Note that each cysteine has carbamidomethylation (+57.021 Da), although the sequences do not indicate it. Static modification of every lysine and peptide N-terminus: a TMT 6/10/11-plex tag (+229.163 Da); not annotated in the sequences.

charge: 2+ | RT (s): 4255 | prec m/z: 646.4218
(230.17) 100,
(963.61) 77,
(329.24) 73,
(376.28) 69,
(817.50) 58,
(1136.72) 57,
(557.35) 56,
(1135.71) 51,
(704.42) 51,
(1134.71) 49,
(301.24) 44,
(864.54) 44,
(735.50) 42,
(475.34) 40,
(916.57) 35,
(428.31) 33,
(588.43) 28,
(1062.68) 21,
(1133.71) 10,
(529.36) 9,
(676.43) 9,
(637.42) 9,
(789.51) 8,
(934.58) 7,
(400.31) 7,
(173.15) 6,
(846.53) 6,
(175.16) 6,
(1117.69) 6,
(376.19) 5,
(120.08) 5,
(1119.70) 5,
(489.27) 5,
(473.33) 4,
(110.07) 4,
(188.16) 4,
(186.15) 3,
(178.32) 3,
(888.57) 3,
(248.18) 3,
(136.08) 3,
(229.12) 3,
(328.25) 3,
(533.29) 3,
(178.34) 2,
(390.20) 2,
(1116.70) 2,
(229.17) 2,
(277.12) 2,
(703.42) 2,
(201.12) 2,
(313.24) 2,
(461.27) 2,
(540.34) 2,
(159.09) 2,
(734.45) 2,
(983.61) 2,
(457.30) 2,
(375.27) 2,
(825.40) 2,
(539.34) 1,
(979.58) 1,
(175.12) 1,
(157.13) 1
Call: VVEFLVK 0.99
Mods: only the fixed ones | Molecular formula: C57[13C]8H108N10[15N]2O14 | Monoisotopic mass: 1290.8317 Da | Precursor mass error: -2.1 ppm | Bond coverage: 6 of 6 | From protein: Cyclin-dependent kinase 4 inhibitor C (CDKN2C, P42773)
Peak identities:
230.17 intact tag
963.61 y6
329.24 b1
376.28 y1
817.50 b5
557.35 b3
704.42 b4
301.24 a1
864.54 y5
735.50 y4
475.34 y2
916.57 b6
428.31 b2
588.43 y3
529.36 a3
676.43 a4
637.42 p-H2O++
789.51 a5
400.31 a2
846.53 y5-H2O
376.19 int VEF
120.08 immonium F
489.27 int VEFL
229.12 int VE
390.20 int EFL
277.12 int EF
201.12 int VE-CO
539.34 b3-H2O

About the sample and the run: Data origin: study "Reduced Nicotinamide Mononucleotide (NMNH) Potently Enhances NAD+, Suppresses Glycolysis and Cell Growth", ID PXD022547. Organism of origin: Homo sapiens. Sample details: material: cultured cells. Digestion of the proteins employed trypsin. Recorded with HCD fragmentation (instrument: Orbitrap Fusion Lumos).